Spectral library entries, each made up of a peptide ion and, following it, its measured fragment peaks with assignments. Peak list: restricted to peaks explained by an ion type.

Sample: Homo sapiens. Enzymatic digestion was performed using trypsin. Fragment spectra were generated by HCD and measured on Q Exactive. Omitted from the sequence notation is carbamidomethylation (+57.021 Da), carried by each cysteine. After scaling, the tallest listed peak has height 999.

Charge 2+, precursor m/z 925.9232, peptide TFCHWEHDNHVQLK
mz=796.326 y=999 assignment=b12²⁺
mz=682.763 y=682 assignment=b10²⁺
mz=732.295 y=654 assignment=b5
mz=1305.631 y=501 assignment=y10
mz=388.255 y=449 assignment=y3
mz=990.508 y=408 assignment=y8
mz=1119.551 y=408 assignment=y9
mz=110.071 y=360 assignment=immonium H
mz=371.228 y=355 assignment=y3-NH3
mz=861.331 y=355 assignment=b6
mz=917.410 y=349 assignment=prec-NH3²⁺
mz=1113.418 y=349 assignment=b8
mz=1364.522 y=338 assignment=b10
mz=546.212 y=336 assignment=b4
mz=370.244 y=315 assignment=y3-H2O
mz=738.423 y=311 assignment=y6
mz=721.848 y=281 assignment=y11²⁺
mz=852.868 y=272 assignment=b13²⁺
mz=487.323 y=269 assignment=y4
mz=1463.589 y=257 assignment=b11
mz=1227.461 y=254 assignment=b9
mz=133.043 y=253 assignment=immonium C(cam)
mz=801.864 y=252 assignment=y12²⁺
mz=518.218 y=209 assignment=a4
mz=704.297 y=208 assignment=a5
mz=853.451 y=185 assignment=y7
mz=221.128 y=184 assignment=a2
mz=787.818 y=181 assignment=b12-NH3²⁺
mz=916.912 y=178 assignment=prec-H2O²⁺
mz=1442.694 y=161 assignment=y11
mz=409.153 y=149 assignment=b3
mz=260.197 y=148 assignment=y2
mz=129.102 y=136 assignment=y1-H2O
mz=298.097 y=134 assignment=int. CH
mz=1435.590 y=131 assignment=a11
mz=624.382 y=129 assignment=y5
mz=1336.521 y=120 assignment=a10
mz=998.392 y=118 assignment=b7
mz=147.112 y=115 assignment=y1
mz=1101.545 y=113 assignment=y9-H2O
mz=787.318 y=98 assignment=b12-H2O²⁺
mz=1288.608 y=96 assignment=y10-NH3
mz=228.134 y=83 assignment=int. VQ
mz=793.352 y=82 assignment=y12-NH3²⁺
mz=673.757 y=79 assignment=b10-H2O²⁺
mz=249.123 y=79 assignment=b2
mz=875.400 y=76 assignment=y13²⁺
mz=270.102 y=71 assignment=int. CH-CO
mz=674.251 y=68 assignment=b10-NH3²⁺
mz=214.154 y=68 assignment=int. QL-CO
mz=723.791 y=65 assignment=b11-NH3²⁺
mz=1102.528 y=65 assignment=y9-NH3
mz=479.234 y=62 assignment=int. NHVQ
mz=970.397 y=61 assignment=a7
mz=721.394 y=54 assignment=y6-NH3
mz=242.149 y=52 assignment=int. QL
mz=324.144 y=51 assignment=int. HW
mz=713.338 y=49 assignment=y11-NH3²⁺
mz=1591.643 y=46 assignment=b12
Certainty: 99%

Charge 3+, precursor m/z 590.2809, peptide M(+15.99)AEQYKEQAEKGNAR
mz=568.947 y=999 assignment=prec-CH4SO³⁺
mz=647.330 y=771 assignment=y11²⁺
mz=417.220 y=714 assignment=y4
mz=775.879 y=698 assignment=y13²⁺
mz=191.085 y=686 assignment=a2
mz=702.848 y=575 assignment=y12-NH3²⁺
mz=545.314 y=547 assignment=y5
mz=745.393 y=478 assignment=y7
mz=711.359 y=458 assignment=y12²⁺
mz=702.354 y=439 assignment=y12-H2O²⁺
mz=565.798 y=436 assignment=y10²⁺
mz=674.356 y=432 assignment=y6
mz=1002.494 y=430 assignment=y9
mz=219.080 y=415 assignment=b2
mz=811.399 y=392 assignment=y14²⁺
mz=766.874 y=369 assignment=y13-H2O²⁺
mz=348.122 y=320 assignment=b3
mz=873.453 y=284 assignment=y8
mz=501.750 y=222 assignment=y9²⁺
mz=420.224 y=206 assignment=int. QYK
mz=102.055 y=193 assignment=immonium E
mz=155.081 y=170 assignment=b2-CH4SO
mz=175.119 y=166 assignment=y1
mz=240.098 y=164 assignment=int. EQ-H2O
mz=284.124 y=158 assignment=b3-CH4SO
mz=584.608 y=155 assignment=prec-NH3³⁺
mz=428.718 y=153 assignment=y8-NH3²⁺
mz=273.161 y=135 assignment=y5²⁺
mz=101.071 y=131 assignment=immonium Q
mz=517.589 y=126 assignment=y13³⁺
mz=437.230 y=124 assignment=y8²⁺
mz=541.268 y=123 assignment=y14³⁺
mz=136.076 y=123 assignment=immonium Y
mz=1130.591 y=122 assignment=y10
mz=428.225 y=119 assignment=y8-H2O²⁺
mz=258.108 y=108 assignment=int. EQ
mz=292.165 y=100 assignment=int. YK
mz=802.886 y=96 assignment=y14-NH3²⁺
mz=492.746 y=91 assignment=y9-H2O²⁺
mz=896.379 y=84 assignment=b7
mz=476.180 y=79 assignment=b4
mz=337.682 y=79 assignment=y6²⁺
mz=584.277 y=77 assignment=prec-H2O³⁺
mz=638.818 y=69 assignment=y11-NH3²⁺
mz=201.087 y=68 assignment=int. AE
mz=329.145 y=65 assignment=int. AEQ
mz=328.676 y=63 assignment=y6-H2O²⁺
mz=639.244 y=56 assignment=b5
mz=985.471 y=38 assignment=y9-NH3
Certainty: 99%

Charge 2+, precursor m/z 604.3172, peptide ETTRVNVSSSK
mz=595.310 y=999 assignment=prec-H2O²⁺
mz=129.102 y=759 assignment=y1-H2O
mz=234.144 y=620 assignment=y2
mz=147.112 y=605 assignment=y1
mz=974.487 y=579 assignment=b9
mz=1061.517 y=515 assignment=b10
mz=887.455 y=480 assignment=b8
mz=800.422 y=403 assignment=b7
mz=321.176 y=399 assignment=y3
mz=408.207 y=393 assignment=y4
mz=772.428 y=385 assignment=a7
mz=130.086 y=314 assignment=y1-NH3
mz=1033.522 y=288 assignment=a10
mz=539.794 y=284 assignment=y10²⁺
mz=956.476 y=268 assignment=b9-H2O
mz=946.488 y=255 assignment=a9
mz=701.355 y=249 assignment=b6
mz=216.134 y=193 assignment=y2-H2O
mz=1043.509 y=187 assignment=b10-H2O
mz=859.459 y=164 assignment=y8-NH3
mz=869.442 y=159 assignment=b8-H2O
mz=720.390 y=130 assignment=y7
mz=621.319 y=117 assignment=y6
mz=683.346 y=115 assignment=b6-H2O
mz=470.235 y=97 assignment=b4-H2O
mz=488.245 y=96 assignment=b4
mz=507.275 y=88 assignment=y5
mz=782.410 y=75 assignment=b7-H2O
mz=342.176 y=69 assignment=b6-H2O²⁺
mz=303.165 y=69 assignment=y3-H2O
mz=960.510 y=43 assignment=y9-NH3
mz=977.533 y=41 assignment=y9
mz=203.102 y=40 assignment=a2
mz=391.709 y=39 assignment=b7-H2O²⁺
mz=213.086 y=38 assignment=b2-H2O
mz=400.716 y=35 assignment=b7²⁺
mz=559.320 y=34 assignment=a5
mz=435.226 y=33 assignment=b8-H2O²⁺
mz=444.230 y=32 assignment=b8²⁺
mz=489.271 y=32 assignment=y9²⁺
mz=102.055 y=32 assignment=a1
mz=390.198 y=28 assignment=y4-H2O
mz=214.118 y=25 assignment=int. VN
mz=530.788 y=24 assignment=y10-H2O²⁺
mz=351.180 y=24 assignment=b6²⁺
mz=285.155 y=23 assignment=b5-H2O²⁺
mz=217.117 y=23 assignment=y2-NH3
mz=531.281 y=22 assignment=y10-NH3²⁺
mz=231.097 y=21 assignment=b2
mz=587.314 y=20 assignment=b5
Certainty: 99%

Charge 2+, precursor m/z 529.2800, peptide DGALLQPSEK
mz=460.239 y=999 assignment=y4
mz=244.092 y=746 assignment=b3
mz=173.055 y=575 assignment=b2
mz=701.381 y=476 assignment=y6
mz=571.270 y=330 assignment=y5-NH3
mz=814.464 y=280 assignment=y7
mz=570.287 y=193 assignment=y5-H2O
mz=357.176 y=160 assignment=b4
mz=588.297 y=131 assignment=y5
mz=199.071 y=113 assignment=int. SE-H2O
mz=442.228 y=111 assignment=y4-H2O
mz=129.102 y=98 assignment=y1-H2O
mz=242.150 y=92 assignment=int. LQ
mz=216.098 y=91 assignment=a3
mz=363.187 y=89 assignment=y3
mz=199.180 y=80 assignment=int. LL-CO
mz=145.060 y=79 assignment=a2
mz=147.113 y=75 assignment=y1
mz=314.134 y=72 assignment=int. PSE
mz=296.124 y=55 assignment=int. PSE-H2O
mz=276.155 y=53 assignment=y2
mz=258.145 y=51 assignment=y2-H2O
mz=157.133 y=48 assignment=int. AL-CO
mz=227.175 y=47 assignment=int. LL
mz=101.071 y=42 assignment=immonium Q
mz=885.502 y=37 assignment=y8
mz=130.086 y=35 assignment=y1-NH3
mz=339.166 y=32 assignment=b4-H2O
mz=185.128 y=31 assignment=int. AL
mz=355.233 y=29 assignment=int. LLQ
mz=470.260 y=28 assignment=b5
mz=345.177 y=24 assignment=y3-H2O
mz=442.192 y=22 assignment=int. QPSE
mz=286.138 y=22 assignment=y5-NH3²⁺
mz=185.092 y=19 assignment=int. PS
mz=102.055 y=19 assignment=immonium E
mz=683.367 y=18 assignment=y6-H2O
mz=167.081 y=18 assignment=int. PS-H2O
mz=442.265 y=17 assignment=a5
mz=217.082 y=16 assignment=int. SE
mz=797.439 y=15 assignment=y7-NH3
mz=226.082 y=14 assignment=b3-H2O
Certainty: 99%

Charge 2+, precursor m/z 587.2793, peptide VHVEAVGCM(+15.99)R
mz=237.134 y=999 assignment=b2
mz=873.423 y=732 assignment=y8-CH4SO
mz=937.421 y=499 assignment=y8
mz=774.354 y=385 assignment=y7-CH4SO
mz=838.352 y=327 assignment=y7
mz=336.203 y=266 assignment=b3
mz=209.140 y=236 assignment=a2
mz=110.071 y=207 assignment=immonium H
mz=537.744 y=205 assignment=y9²⁺
mz=505.745 y=159 assignment=y9-CH4SO²⁺
mz=645.312 y=138 assignment=y6-CH4SO
mz=709.310 y=122 assignment=y6
mz=539.206 y=96 assignment=y4
mz=555.278 y=72 assignment=prec-CH4SO²⁺
mz=574.275 y=68 assignment=y5-CH4SO
mz=638.274 y=68 assignment=y5
mz=475.206 y=61 assignment=y4-CH4SO
mz=536.282 y=56 assignment=b5
mz=175.119 y=52 assignment=y1
mz=465.244 y=40 assignment=b4
mz=348.166 y=26 assignment=int. HVE-H2O
mz=820.342 y=25 assignment=y7-H2O
mz=635.350 y=24 assignment=b6
mz=508.285 y=20 assignment=a5
mz=366.176 y=11 assignment=int. HVE
mz=919.410 y=11 assignment=y8-H2O
mz=437.247 y=10 assignment=a4
Certainty: 99%

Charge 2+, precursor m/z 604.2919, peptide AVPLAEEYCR
mz=827.332 y=999 assignment=y6
mz=183.149 y=508 assignment=int. PL-CO
mz=940.416 y=379 assignment=y7
mz=1037.469 y=343 assignment=y8
mz=519.238 y=312 assignment=y8²⁺
mz=211.144 y=252 assignment=int. PL
mz=756.295 y=233 assignment=y5
mz=143.118 y=186 assignment=a2
mz=627.253 y=144 assignment=y4
mz=282.181 y=87 assignment=int. PLA
mz=498.212 y=86 assignment=y3
mz=171.112 y=52 assignment=b2
mz=175.119 y=41 assignment=y1
mz=411.223 y=32 assignment=int. PLAE
mz=268.164 y=20 assignment=b3
mz=335.149 y=18 assignment=y2
mz=738.283 y=18 assignment=y5-H2O
mz=540.261 y=18 assignment=int. PLAEE
mz=318.122 y=17 assignment=y2-NH3
mz=810.310 y=16 assignment=y6-NH3
mz=481.185 y=14 assignment=y3-NH3
mz=201.086 y=13 assignment=int. AE
mz=809.321 y=12 assignment=y6-H2O
mz=1020.448 y=11 assignment=y8-NH3
mz=185.128 y=11 assignment=int. LA
mz=157.133 y=10 assignment=int. LA-CO
Certainty: 99%